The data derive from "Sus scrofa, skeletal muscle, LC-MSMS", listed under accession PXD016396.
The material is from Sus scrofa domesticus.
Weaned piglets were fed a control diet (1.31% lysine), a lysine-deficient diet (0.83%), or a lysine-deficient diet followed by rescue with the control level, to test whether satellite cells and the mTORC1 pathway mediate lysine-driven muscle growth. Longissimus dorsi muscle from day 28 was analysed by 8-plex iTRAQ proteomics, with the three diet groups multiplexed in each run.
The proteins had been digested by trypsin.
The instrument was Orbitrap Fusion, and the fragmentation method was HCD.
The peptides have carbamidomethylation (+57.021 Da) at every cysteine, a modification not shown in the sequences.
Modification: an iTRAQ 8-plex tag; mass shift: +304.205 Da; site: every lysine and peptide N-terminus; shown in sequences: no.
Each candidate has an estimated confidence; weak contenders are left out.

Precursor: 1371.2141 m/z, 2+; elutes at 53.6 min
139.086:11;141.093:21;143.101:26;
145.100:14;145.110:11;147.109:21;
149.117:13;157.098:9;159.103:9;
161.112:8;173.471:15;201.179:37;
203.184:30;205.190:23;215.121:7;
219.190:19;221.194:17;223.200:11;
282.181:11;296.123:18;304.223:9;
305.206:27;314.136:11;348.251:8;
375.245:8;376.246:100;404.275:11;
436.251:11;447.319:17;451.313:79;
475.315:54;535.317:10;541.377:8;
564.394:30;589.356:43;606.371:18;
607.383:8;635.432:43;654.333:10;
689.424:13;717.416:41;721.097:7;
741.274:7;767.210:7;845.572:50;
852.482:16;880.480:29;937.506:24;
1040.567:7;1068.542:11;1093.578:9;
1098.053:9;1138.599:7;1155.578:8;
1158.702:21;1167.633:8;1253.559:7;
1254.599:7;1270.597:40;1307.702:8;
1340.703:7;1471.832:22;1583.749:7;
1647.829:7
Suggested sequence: AVNQYGMSDPSEPSEPIALK
Confidence: 0.99
Not ruled out: none
Molecular formula: C106[13C]14H193N29[15N]2O39S
Calculated monoisotopic mass: 2740.4203 Da
Mass error: -2.4 ppm
Matched intensity: 58%
Bond coverage: 14 of 19
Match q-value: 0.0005
Neutral mass: 2740.414 Da
Order not fixed by the main ion series: P10-E12, P13-E15, P16-I17
Fragment annotation: y1 +K at 451.31, y2 +L at 564.39, y3 +A at 635.43, y5 +PI at 845.57, y8 +PSE at 1158.70, y11 +PSE at 1471.83, b1 +A at 376.25, b2 +V at 475.32, b3 +N at 589.36, b4 +Q at 717.42, b5 +Y at 880.48, b6 +G at 937.51, b7 +M at 1068.54, b8 +S at 1155.58, b9 +D at 1270.60, b12 +PSE at 1583.75, b9-NH3 at 1253.56, a1 at 348.25, a2 at 447.32, a4 at 689.42, a5 at 852.48, internal PIA at 282.18, internal PSE-H2O at 296.12, internal PSE at 314.14